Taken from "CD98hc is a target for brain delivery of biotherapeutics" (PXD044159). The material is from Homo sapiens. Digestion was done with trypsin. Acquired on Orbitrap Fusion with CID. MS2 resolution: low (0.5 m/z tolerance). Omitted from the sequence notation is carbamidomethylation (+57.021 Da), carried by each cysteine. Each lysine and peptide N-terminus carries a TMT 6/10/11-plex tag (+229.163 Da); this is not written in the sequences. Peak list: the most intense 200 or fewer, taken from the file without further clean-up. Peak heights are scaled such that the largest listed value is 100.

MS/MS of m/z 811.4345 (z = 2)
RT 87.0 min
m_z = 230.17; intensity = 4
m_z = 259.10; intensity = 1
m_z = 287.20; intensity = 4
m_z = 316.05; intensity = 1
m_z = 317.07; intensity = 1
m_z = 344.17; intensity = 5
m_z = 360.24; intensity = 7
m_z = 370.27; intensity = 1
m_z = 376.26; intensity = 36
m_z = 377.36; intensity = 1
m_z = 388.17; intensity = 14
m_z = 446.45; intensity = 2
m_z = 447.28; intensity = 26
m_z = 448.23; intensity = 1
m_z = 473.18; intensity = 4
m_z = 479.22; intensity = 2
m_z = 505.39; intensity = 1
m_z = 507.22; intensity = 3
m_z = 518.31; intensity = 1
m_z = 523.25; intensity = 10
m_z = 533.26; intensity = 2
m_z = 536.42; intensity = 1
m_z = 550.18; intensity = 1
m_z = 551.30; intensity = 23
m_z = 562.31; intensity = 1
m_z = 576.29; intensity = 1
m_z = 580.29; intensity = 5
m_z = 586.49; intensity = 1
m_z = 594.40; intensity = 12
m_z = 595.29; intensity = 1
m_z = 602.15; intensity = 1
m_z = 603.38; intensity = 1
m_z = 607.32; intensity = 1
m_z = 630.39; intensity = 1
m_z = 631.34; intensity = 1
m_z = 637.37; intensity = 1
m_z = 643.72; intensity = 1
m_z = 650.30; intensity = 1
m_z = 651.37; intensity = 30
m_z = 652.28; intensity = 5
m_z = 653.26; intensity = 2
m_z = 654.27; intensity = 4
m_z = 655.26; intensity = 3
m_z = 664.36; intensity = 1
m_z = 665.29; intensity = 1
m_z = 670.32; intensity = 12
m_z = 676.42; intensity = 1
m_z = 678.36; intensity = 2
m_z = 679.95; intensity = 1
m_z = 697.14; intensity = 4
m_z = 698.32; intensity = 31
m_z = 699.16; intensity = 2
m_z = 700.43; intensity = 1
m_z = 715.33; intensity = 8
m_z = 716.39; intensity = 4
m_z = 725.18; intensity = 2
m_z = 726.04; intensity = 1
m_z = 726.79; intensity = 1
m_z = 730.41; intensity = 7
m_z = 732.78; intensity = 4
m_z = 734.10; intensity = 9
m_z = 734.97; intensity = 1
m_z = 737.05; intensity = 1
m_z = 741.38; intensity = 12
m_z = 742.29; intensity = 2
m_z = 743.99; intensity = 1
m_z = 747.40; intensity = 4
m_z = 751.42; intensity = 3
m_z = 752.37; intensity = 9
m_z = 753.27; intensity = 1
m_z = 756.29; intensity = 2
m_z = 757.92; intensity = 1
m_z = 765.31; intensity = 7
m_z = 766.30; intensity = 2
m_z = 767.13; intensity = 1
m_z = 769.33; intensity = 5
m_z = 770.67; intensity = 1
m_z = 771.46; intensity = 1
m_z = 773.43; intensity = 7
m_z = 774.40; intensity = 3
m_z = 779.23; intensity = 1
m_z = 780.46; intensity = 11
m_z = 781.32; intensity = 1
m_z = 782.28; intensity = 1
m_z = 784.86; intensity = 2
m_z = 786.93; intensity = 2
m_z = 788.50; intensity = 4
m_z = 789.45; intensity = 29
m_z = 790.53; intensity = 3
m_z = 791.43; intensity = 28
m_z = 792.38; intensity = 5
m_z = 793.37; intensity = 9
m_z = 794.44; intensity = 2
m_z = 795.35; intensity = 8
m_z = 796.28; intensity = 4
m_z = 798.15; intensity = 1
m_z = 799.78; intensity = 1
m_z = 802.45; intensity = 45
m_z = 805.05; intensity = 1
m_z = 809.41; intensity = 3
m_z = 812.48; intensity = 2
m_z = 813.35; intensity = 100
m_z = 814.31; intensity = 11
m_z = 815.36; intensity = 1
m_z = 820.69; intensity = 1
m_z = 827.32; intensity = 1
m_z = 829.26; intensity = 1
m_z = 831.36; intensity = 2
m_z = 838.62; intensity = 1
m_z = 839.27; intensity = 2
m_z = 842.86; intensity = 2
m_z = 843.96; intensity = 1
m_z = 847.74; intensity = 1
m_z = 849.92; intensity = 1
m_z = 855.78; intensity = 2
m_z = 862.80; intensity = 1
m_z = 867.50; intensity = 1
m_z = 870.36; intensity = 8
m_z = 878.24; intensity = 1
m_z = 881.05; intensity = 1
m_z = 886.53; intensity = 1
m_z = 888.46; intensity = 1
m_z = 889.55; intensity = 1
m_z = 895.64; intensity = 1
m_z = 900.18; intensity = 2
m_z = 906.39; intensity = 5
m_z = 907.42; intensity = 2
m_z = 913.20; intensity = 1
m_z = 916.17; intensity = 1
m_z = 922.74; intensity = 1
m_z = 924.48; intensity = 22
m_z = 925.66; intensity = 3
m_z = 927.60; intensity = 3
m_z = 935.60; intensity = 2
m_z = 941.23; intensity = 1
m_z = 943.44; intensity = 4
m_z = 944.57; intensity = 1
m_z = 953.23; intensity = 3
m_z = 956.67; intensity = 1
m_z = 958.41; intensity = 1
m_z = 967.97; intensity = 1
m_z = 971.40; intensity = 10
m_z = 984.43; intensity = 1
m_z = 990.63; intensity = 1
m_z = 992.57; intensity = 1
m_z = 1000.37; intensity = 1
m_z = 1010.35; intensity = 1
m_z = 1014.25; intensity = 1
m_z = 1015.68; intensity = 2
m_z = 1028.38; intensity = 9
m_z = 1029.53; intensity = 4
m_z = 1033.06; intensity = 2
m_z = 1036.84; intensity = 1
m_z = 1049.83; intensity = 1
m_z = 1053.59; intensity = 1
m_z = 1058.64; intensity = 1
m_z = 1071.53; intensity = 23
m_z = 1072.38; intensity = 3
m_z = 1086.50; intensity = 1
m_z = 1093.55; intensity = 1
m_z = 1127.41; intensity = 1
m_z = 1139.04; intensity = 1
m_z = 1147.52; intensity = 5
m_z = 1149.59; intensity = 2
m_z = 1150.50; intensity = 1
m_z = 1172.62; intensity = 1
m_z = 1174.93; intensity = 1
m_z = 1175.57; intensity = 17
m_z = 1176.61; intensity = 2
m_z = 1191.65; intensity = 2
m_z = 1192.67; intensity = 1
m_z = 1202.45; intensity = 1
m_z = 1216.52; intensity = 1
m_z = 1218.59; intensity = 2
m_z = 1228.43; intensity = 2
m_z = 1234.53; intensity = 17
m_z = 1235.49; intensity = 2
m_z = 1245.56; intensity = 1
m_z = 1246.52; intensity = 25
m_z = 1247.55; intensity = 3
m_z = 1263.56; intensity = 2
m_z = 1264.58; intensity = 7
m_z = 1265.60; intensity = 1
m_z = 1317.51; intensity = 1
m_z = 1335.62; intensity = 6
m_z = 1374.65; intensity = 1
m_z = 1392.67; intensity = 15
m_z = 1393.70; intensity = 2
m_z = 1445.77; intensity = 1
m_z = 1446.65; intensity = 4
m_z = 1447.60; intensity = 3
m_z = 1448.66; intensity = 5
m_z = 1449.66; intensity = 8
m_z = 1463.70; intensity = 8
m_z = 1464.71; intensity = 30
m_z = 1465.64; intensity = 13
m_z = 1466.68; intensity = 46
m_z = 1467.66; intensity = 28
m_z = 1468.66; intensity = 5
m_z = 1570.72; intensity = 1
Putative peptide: GTYFDGTGFAK (0.99)
Elemental formula: C70[13C]8H114N14[15N]2O21 | Calculated mass: 1620.8554 Da | Precursor mass error: -0.6 ppm | Intensity explained: 42% | Cleavages seen: 10 of 10 | Source protein: Laminin subunit alpha-2 (LAMA2, P24043) | Measured neutral mass: 1620.854 Da | Stretches of unproven order: none
Explained peaks: 259.10 a1+; 287.20 b1+; 360.24 a2+; 370.27 b2-H2O+; 376.26 y1+; 377.36 y1+ isotope; 388.17 b2+; 447.28 y2+; 448.23 y2+ isotope; 523.25 a3+; 533.26 b3-H2O+; 551.30 b3+; 594.40 y3+; 595.29 y3+ isotope; 651.37 y4+; 652.28 y4+ isotope; 670.32 a4+; 698.32 b4+; 699.16 b4+ isotope; 752.37 y5+; 753.27 y5+ isotope; 795.35 b5-H2O+; 796.28 b5-H2O+ isotope; 802.45 prec-H2O++; 809.41 y6+; 870.36 b6+; 924.48 y7+; 925.66 y7+ isotope; 943.44 a7+; 971.40 b7+; 1028.38 b8+; 1029.53 b8+ isotope; 1053.59 y8-H2O+; 1071.53 y8+; 1072.38 y8+ isotope; 1147.52 a9+; 1175.57 b9+; 1176.61 b9+ isotope; 1234.53 y9+; 1235.49 y9+ isotope; 1246.52 b10+; 1247.55 b10+ isotope; 1335.62 y10+